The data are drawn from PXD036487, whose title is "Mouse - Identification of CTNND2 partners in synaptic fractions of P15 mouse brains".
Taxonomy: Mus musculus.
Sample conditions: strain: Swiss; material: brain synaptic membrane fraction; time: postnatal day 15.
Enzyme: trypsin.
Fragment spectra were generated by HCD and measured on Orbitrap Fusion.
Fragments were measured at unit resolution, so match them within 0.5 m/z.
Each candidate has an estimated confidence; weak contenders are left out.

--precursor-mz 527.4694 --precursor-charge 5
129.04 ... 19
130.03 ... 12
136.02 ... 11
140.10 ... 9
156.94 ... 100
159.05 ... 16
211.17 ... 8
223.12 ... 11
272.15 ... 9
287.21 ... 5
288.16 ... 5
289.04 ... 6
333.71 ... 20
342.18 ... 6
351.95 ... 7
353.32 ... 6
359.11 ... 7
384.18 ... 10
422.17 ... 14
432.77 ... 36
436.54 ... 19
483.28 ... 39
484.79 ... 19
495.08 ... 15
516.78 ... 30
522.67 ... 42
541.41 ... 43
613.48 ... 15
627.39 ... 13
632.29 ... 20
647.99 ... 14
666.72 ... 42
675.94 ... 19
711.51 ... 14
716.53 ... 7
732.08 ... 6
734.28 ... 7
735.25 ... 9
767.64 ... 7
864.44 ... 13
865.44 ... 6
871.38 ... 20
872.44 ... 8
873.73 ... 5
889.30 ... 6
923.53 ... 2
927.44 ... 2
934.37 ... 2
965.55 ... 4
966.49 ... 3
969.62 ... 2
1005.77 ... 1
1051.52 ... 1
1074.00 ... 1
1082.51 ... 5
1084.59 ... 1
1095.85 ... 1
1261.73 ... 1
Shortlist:
#1 GDRQYNHPILSSATQTPTHEKPR	fairly confident, 90%
Modifications: none | Elemental formula: C112H177N37O37 | Monoisotopic mass: 2632.3106 Da | Precursor error: +0.0 ppm | Backbone bonds with an ion: 9 of 22 | Taxon: Mus musculus | Measured neutral mass: 2632.311 Da | Residues the ladder does not order: G1-N6, L10-Q15, H19-K21, P22-R23
Peak identities:
129.04 ... 19 n/a
130.03 ... 12 n/a
136.02 ... 11 immonium Y
140.10 ... 9 n/a
156.94 ... 100 y1-H2O+
159.05 ... 16 n/a
211.17 ... 8 n/a
223.12 ... 11 n/a
272.15 ... 9 y2+
287.21 ... 5 n/a
288.16 ... 5 n/a
289.04 ... 6 n/a
333.71 ... 20 y5++
342.18 ... 6 n/a
351.95 ... 7 n/a
353.32 ... 6 n/a
359.11 ... 7 n/a
384.18 ... 10 y6++
422.17 ... 14 n/a
432.77 ... 36 y7++
436.54 ... 19 b7++
483.28 ... 39 y8++
484.79 ... 19 b8++
495.08 ... 15 n/a
516.78 ... 30 n/a
522.67 ... 42 n/a
541.41 ... 43 b9++
613.48 ... 15 n/a
627.39 ... 13 n/a
632.29 ... 20 b11-H2O++
647.99 ... 14 n/a
666.72 ... 42 n/a
675.94 ... 19 b12-H2O++
711.51 ... 14 b13-H2O++ or y13-H2O++
716.53 ... 7 n/a
732.08 ... 6 n/a
734.28 ... 7 b6+
735.25 ... 9 n/a
767.64 ... 7 n/a
864.44 ... 13 y7+
865.44 ... 6 y7+ iso1
871.38 ... 20 b7+
872.44 ... 8 b7+ iso1
873.73 ... 5 n/a
889.30 ... 6 n/a
923.53 ... 2 n/a
927.44 ... 2 n/a
934.37 ... 2 n/a
965.55 ... 4 y8+
966.49 ... 3 y8+ iso1
969.62 ... 2 n/a
1005.77 ... 1 n/a
1051.52 ... 1 n/a
1074.00 ... 1 n/a
1082.51 ... 5 n/a
1084.59 ... 1 n/a
1095.85 ... 1 n/a
1261.73 ... 1 n/a